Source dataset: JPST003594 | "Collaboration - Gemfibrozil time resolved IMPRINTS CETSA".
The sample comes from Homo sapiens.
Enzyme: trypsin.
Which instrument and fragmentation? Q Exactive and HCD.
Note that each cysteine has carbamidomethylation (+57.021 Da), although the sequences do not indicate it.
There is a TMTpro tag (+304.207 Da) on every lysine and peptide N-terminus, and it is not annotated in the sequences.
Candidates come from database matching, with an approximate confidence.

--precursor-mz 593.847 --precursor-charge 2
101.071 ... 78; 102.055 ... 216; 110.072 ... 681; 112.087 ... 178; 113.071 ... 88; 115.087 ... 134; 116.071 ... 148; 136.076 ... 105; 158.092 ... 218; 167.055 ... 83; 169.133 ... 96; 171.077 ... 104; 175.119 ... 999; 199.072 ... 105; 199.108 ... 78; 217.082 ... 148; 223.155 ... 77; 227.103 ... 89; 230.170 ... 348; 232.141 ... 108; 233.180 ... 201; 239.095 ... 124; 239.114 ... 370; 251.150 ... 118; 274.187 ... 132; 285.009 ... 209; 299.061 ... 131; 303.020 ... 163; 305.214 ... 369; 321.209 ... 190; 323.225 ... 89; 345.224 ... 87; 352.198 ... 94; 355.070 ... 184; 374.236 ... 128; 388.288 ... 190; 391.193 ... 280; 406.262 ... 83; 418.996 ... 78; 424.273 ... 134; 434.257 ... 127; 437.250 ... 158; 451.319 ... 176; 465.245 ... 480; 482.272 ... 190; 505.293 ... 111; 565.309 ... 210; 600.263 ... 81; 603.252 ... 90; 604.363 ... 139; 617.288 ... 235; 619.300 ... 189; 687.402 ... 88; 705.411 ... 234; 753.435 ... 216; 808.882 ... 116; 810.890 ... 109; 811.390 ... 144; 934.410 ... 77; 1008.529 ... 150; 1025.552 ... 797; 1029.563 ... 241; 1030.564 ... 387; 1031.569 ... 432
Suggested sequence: EAVTHIGR 0.99
PTMs: only the fixed ones
Formula: C45[13C]7H88N14[15N]2O15
Theoretical neutral mass: 1185.6791 Da
Matched intensity: 31%
Bond coverage: 7 of 7
Organism: Homo sapiens
Explained peaks:
m/z 102.055: Imm-E
m/z 110.072: Imm-H
m/z 112.087: Imm-R-NH3
m/z 158.092: y_1-NH3
m/z 175.119: y_1
m/z 232.141: y_2
m/z 305.214: intact tag
m/z 345.224: y_3
m/z 352.198: int THI
m/z 406.262: a_1
m/z 434.257: b_1
m/z 505.293: b_2
m/z 604.363: b_3
m/z 687.402: b_4-H2O
m/z 705.411: b_4
m/z 753.435: y_7